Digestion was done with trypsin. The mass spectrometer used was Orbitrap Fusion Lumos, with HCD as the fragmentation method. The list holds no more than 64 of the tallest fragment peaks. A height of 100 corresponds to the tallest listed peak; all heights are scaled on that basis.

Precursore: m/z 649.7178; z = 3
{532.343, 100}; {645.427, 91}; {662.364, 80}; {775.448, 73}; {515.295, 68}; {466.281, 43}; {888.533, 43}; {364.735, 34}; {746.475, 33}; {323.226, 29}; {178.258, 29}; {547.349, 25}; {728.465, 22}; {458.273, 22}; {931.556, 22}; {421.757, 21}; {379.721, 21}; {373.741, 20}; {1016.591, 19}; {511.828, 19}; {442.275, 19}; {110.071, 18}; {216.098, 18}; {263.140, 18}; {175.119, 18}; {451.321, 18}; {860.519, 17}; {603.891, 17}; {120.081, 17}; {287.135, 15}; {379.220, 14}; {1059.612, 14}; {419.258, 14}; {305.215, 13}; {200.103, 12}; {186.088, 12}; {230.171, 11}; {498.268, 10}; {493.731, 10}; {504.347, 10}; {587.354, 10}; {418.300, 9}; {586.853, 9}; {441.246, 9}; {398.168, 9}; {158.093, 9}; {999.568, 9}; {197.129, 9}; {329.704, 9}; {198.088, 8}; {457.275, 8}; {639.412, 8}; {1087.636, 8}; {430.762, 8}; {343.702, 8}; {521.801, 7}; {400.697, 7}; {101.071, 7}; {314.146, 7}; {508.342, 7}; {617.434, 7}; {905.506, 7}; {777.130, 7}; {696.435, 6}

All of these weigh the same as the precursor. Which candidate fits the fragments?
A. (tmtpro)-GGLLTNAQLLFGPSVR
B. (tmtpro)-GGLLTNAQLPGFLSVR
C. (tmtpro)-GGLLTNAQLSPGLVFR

(A)

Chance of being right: 99%
What each peak is: immonium Q (101.071); immonium F (120.081); y_1-NH3 (158.093); y_1 (175.119); internal NA (186.088); internal TN-H2O (198.088); internal AQ (200.103); internal TN (216.098); internal TNA (287.135); intact tag (305.215); internal NAQ (314.146); y_7-H2O²⁺ (379.220); b_2 (419.258); y_4-NH3 (441.246); y_4 (458.273); y_5-NH3 (498.268); a_3 (504.347); y_5 (515.295); b_3 (532.343); a_4 (617.434); b_4 (645.427); y_6 (662.364); b_5-H2O (728.465); b_5 (746.475); y_7 (775.448); b_6 (860.519); y_8 (888.533); b_7 (931.556); y_9-NH3 (999.568); y_9 (1016.591); b_8 (1059.612); y_10 (1087.636)